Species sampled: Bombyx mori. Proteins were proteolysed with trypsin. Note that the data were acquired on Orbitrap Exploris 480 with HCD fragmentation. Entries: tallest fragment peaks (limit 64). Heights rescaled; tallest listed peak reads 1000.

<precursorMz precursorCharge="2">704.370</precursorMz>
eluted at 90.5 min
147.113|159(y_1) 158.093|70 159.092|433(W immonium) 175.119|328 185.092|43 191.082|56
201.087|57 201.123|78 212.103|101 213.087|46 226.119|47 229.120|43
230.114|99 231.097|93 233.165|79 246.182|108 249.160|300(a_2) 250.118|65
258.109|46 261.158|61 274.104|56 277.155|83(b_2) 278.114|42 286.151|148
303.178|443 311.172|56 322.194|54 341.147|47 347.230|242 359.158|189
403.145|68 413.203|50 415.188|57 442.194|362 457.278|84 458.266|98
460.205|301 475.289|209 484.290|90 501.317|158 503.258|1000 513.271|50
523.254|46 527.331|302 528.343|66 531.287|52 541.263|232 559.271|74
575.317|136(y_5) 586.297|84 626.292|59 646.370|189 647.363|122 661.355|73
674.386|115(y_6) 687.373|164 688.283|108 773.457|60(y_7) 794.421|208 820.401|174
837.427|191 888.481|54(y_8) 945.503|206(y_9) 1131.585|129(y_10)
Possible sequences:
1. IYWGDVVSNNIK	0.99
Mods: none | Chemical formula: C65H98N16O19 | Monoisotopic mass: 1406.7194 Da | Protein: Nidogen (100286769, A0A8R2G7Q2) | Protein positions: 1045-1056 | Protein's organism: Bombyx mori | Measured neutral mass: 1406.725 Da | Residues the ladder does not order: I1-Y2, S8-I11